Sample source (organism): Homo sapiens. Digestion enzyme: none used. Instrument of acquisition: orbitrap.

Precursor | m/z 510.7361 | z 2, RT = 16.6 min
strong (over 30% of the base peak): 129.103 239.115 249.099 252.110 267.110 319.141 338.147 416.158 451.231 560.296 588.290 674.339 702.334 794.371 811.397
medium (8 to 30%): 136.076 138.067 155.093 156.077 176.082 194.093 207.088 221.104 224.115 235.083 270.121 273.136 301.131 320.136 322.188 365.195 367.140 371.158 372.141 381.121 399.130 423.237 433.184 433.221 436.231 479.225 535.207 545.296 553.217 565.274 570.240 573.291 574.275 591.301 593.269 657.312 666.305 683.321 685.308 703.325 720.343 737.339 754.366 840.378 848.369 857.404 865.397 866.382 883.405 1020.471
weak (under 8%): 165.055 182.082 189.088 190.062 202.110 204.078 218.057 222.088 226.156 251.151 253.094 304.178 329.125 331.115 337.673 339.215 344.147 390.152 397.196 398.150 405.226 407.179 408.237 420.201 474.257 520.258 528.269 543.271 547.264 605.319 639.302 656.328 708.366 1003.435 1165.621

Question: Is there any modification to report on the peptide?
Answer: No reportable modification.

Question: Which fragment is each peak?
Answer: y(1) +Y (182.08); y(2) +H (319.14); y(3) +N (433.18); y(4) +H (570.24); y(6) +AL (754.37); y(7) +E (883.41); b(2) +HE (267.11); b(3) +A (338.15); b(4) +L (451.23); b(5) +H (588.29); b(6) +N (702.33); b(7)^2+ +H (420.20); y(2)-H2O (301.13); y(3)-NH3 (416.16); y(4)-NH3 (553.22); y(5)-NH3 (666.31); y(6)-NH3 (737.34); y(7)-H2O (865.40); y(7)-NH3 (866.38); b(2)-H2O (249.10); b(3)-H2O (320.14); b(4)-H2O (433.22); b(6)-NH3 (685.31); a(2) (239.12); a(4) (423.24); a(5) (560.30); a(6) (674.34); prec (1020.47); int. HN-CO (224.12); int. LH (251.15); int. HN (252.11); int. ALH (322.19); int. LHN (365.20); int. ALHN (436.23); Imm-Y (136.08)

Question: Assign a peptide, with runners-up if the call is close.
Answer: HEALHNHY
Conf.: 99%

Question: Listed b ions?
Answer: b2, b3, b4, b5, b6 and b7.

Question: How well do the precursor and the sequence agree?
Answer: The error is +0.3 ppm, given a calculated m/z of 510.7359.